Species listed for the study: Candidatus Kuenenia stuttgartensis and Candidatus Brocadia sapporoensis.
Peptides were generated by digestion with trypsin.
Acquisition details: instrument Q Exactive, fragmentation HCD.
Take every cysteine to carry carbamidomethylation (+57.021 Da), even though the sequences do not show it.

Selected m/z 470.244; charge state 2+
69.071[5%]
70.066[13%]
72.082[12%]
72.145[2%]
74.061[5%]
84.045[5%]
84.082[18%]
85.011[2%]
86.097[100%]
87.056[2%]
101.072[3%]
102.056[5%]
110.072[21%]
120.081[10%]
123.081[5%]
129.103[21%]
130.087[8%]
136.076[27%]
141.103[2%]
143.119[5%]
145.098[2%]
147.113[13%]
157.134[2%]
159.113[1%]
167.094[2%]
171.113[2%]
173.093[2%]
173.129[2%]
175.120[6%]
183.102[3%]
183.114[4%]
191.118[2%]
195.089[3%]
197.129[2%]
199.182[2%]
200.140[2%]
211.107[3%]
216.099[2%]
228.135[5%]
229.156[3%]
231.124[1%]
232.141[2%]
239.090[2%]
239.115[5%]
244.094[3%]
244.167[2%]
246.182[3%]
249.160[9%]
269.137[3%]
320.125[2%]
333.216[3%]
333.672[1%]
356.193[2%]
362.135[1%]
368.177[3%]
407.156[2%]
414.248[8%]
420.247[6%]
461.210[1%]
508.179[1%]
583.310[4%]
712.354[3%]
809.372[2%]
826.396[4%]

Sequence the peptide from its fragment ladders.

The neutral mass of the precursor (m/z 470.244, 2+) is 938.473 Da.

Reading from the C-terminal end, the y series starts at water plus a proton (19.018):
y1 147.113: +128.095 = K
y2 246.182: +99.069 = V
y3 333.216: +87.034 = S
y4 420.247: +87.031 = S
y5 583.310: +163.063 = Y
y6 712.354: +129.044 = E
y7 826.396: +114.042 = N
From: last y ion; to: whole peptide (MH+); difference: 113.08 = L/I

The spectrum is assigned to INEYSSVK, calculated mass 938.471 Da. Caveat: nothing in these steps tells L from I.

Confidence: near certain
Annotation:
147.113 → y1
246.182 → y2
333.216 → y3
420.247 → y4
583.310 → y5
712.354 → y6
826.396 → y7
228.135 → b2
129.103 → y1-H2O
130.087 → y1-NH3
229.156 → y2-NH3
809.372 → y7-NH3
211.107 → b2-NH3
200.140 → a2
216.099 → internal-NE-CO
244.094 → internal-NE
407.156 → internal-NEY
72.082 → imm V
84.045 → imm E-H2O
84.082 → imm K-NH3
86.097 → imm L/I
87.056 → imm N
102.056 → imm E
136.076 → imm Y